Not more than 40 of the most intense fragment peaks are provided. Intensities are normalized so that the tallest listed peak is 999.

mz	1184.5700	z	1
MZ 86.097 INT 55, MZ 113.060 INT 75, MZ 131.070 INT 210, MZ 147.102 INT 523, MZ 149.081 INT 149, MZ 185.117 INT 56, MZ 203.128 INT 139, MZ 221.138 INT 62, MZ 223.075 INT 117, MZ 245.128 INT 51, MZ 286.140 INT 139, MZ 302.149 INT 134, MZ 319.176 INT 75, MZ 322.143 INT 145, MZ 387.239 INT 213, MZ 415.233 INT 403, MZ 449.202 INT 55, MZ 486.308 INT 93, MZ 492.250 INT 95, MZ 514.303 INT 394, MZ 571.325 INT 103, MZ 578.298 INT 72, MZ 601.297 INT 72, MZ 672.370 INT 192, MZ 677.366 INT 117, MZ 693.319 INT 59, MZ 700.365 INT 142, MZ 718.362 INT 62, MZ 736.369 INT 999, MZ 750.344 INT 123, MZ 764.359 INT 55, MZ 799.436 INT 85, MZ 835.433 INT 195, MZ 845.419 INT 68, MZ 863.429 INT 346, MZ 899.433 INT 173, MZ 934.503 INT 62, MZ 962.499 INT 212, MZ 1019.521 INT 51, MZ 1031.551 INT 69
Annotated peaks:
| m/z | ion |
|---|---|
| 86.097 | imm(L/I) |
| 223.075 | y2+ |
| 245.128 | internal PF |
| 286.140 | b3+ |
| 302.149 | internal PFG |
| 322.143 | y3+ |
| 415.233 | internal PFGI |
| 449.202 | b4+ |
| 492.250 | y5+ |
| 514.303 | internal PFGIV |
| 571.325 | internal PFGIVG |
| 672.370 | y7-CH4SO+ |
| 693.319 | b6+ |
| 736.369 | y7+ |
| 750.344 | b7+ |
| 835.433 | a8+ |
| 845.419 | b8-H2O+ |
| 863.429 | b8+ |
| 899.433 | y8+ |
| 934.503 | a9+ |
| 962.499 | b9+ |
| 1019.521 | b10+ |
Match: GEVYPFGIVGM(ox) (confidence 0.99)
Modifications: oxidation on M11
Chemical formula: C55H81N11O16S
Monoisotopic mass: 1183.5583 Da
Backbone bonds with an ion: 7 of 10
Residues whose order the peaks leave open: G1-V3, P5-F6

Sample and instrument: Species: Homo sapiens. No enzymatic digestion preceded the measurement of these peptides. Acquisition: HCD on Q Exactive.